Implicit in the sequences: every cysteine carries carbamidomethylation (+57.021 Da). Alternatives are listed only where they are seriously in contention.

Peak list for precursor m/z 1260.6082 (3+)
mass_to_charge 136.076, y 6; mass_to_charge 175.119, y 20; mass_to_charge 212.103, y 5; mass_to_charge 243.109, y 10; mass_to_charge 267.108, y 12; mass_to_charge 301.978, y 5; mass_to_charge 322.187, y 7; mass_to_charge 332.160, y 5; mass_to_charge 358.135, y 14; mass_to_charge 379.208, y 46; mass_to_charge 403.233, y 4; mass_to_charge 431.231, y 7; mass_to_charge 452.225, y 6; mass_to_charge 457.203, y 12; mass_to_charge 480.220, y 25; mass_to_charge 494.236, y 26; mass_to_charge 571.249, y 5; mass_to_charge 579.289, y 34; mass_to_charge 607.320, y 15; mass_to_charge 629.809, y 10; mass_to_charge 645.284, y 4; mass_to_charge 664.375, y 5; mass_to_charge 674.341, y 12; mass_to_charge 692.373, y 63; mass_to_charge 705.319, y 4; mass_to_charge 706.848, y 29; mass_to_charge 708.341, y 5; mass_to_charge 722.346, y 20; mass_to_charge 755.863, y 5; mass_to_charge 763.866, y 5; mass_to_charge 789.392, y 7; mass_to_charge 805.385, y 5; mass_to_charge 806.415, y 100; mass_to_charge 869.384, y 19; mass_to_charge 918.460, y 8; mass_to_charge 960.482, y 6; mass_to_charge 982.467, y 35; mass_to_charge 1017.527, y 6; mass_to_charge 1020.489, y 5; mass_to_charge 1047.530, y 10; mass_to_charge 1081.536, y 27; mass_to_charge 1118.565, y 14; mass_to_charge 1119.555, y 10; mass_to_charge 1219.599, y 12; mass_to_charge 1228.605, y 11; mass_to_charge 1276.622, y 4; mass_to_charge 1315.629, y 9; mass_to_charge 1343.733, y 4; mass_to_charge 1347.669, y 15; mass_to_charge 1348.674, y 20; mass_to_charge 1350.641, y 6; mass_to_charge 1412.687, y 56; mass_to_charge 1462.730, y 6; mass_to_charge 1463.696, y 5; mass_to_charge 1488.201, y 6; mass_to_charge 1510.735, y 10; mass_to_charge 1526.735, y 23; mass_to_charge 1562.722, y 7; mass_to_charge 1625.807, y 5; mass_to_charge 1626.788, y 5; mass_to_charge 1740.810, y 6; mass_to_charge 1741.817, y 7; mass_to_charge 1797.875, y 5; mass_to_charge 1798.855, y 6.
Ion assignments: 175.119: y1 +R | 322.187: y2 +F | 379.208: y3 +G | 494.236: y4 +D | 607.320: y5 +I | 722.346: y6 +D | 869.384: y7 +M[+15.9949] | 982.467: y8 +L | 1081.536: y9 +V | 1228.605: y10 +F | 1315.629: y11 +S | 1412.687: y12 +P | 706.848: y12^2 | 1526.735: y13 +N | 763.866: y13^2 | 1625.807: y14 +V | 1740.810: y15 +D | 267.108: b2 +HE | 480.220: b5 +GGV | 579.289: b6 +V | 692.373: b7 +I | 806.415: b8 +N | 960.482: b10 +PG | 1047.530: b11 +S | 1118.565: b12 +A | 1219.599: b13 +T | 1276.622: b14 +G | 1347.669: b15 +A | 674.341: b15^2 | 1510.735: b16 +Y | 755.863: b16^2 | 1797.875: b19 +SSI | 1020.489: b21^2 +NQ | 705.319: y6-NH3 | 805.385: y7-CH4SO | 1462.730: y13-CH4SO | 789.392: b8-NH3 | 629.809: b14-H2O^2 | 452.225: a5 | 664.375: a7 | 212.103: int NP | 243.109: int NQ | 332.160: int PSF | 358.135: int NQD | 431.231: int PSFV | 457.203: int NQDV | 136.076: immonium Y | 1348.674: b15 M+1 | 1741.817: y15 M+1
Proposed peptides:
1. HEGGVVINPGSATGAYSSINQDVNPSFVLM[+15.9949]DIDGFR (confidence 0.99)
Mods: oxidation on M30
Calculated monoisotopic mass: 3778.7897 Da
Mass error: +3.5 ppm
Share of listed intensity explained: 90%
Protein: Vacuolar protein sorting-associated protein 29 (VPS29, Q9STT2)

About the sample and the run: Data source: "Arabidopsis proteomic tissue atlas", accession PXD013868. The sample material stems from Arabidopsis thaliana. Conditions of this sample: strain: Columbia-0; genotype: wild type. Digest: trypsin. Acquisition details: instrument Q Exactive HF, fragmentation HCD.